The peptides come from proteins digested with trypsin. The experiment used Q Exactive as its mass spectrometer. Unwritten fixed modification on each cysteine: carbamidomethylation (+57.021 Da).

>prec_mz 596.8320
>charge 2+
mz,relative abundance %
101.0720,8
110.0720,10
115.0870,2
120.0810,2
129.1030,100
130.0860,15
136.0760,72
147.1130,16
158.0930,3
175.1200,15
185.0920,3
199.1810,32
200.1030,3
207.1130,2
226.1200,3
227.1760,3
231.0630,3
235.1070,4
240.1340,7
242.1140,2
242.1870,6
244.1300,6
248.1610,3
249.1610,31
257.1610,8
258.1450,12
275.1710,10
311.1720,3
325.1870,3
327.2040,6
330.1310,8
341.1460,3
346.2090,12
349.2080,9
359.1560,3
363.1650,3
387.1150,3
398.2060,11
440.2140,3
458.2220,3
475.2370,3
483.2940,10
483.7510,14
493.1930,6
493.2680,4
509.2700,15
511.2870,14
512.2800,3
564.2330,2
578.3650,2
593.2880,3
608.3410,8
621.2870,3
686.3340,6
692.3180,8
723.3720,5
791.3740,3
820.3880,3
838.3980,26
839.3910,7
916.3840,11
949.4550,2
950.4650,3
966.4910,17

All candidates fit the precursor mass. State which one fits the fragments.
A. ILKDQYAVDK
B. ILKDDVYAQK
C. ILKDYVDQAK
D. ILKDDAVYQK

ILKDDVYAQK, candidate B. Count of matched b and y ions: 6 for A, 10 for B, 7 for C and 8 for D.

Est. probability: 99%
Peaks accounted for:
ion	m/z
imm Q	101.0720
y1-H2O	129.1030
y1-NH3	130.0860
imm Y	136.0760
y1	147.1130
a2	199.1810
internal AQ	200.1030
internal YA-CO	207.1130
b2	227.1760
internal DD	231.0630
internal YA	235.1070
internal LK	242.1870
internal KD	244.1300
y2-H2O	257.1610
y2-NH3	258.1450
y2	275.1710
internal DDV	330.1310
y3	346.2090
internal KDD	359.1560
internal YAQ	363.1650
internal KDDV	458.2220
y8-NH3 2+	475.2370
y8 2+	483.7510
internal DDVY	493.1930
y4	509.2700
y5	608.3410
y6	723.3720
y7-H2O	820.3880
y7	838.3980
y8-NH3	949.4550
y8	966.4910